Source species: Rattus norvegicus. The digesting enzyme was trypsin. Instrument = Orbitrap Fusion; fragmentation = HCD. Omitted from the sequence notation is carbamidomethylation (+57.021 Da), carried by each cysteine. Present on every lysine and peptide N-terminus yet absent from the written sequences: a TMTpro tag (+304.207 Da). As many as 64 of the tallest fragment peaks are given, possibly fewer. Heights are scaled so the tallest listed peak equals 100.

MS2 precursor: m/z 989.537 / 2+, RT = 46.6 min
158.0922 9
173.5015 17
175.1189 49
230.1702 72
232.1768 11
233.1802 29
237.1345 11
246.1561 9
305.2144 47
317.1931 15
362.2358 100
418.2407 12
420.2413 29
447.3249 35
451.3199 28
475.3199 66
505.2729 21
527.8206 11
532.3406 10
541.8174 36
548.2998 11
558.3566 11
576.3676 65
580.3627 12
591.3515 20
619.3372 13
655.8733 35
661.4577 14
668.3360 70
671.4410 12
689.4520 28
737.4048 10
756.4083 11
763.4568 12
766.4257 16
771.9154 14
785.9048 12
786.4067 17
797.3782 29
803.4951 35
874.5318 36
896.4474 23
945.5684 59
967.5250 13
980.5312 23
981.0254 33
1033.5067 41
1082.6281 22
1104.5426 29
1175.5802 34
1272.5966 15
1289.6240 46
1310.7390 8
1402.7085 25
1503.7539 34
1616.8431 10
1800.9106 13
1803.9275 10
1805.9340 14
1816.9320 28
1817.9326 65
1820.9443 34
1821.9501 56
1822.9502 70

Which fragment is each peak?
175.12  y1
246.16  y2
317.19  y3
418.24  y4
505.27  y5
668.34  y6
797.38  y7
896.45  y8
1033.51  y9
1104.54  y10
1175.58  y11
1289.62  y12
1402.71  y13
1503.75  y14
1616.84  y15
362.24  b1
475.32  b2
576.37  b3
689.45  b4
803.50  b5
874.53  b6
945.57  b7
1082.63  b8
541.82  b8²⁺
591.35  b9²⁺
1310.74  b10
655.87  b10²⁺
737.40  b11²⁺
158.09  y1-NH3
1272.60  y12-NH3
558.36  b3-H2O
671.44  b4-H2O
771.92  b12-H2O²⁺
447.32  a2
661.46  a4
980.53  precursor-H2O²⁺
981.03  precursor-NH3²⁺
237.13  int HV
305.21  whole tag

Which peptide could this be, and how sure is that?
{"GITINAAHVEYSTAAR": "99%"}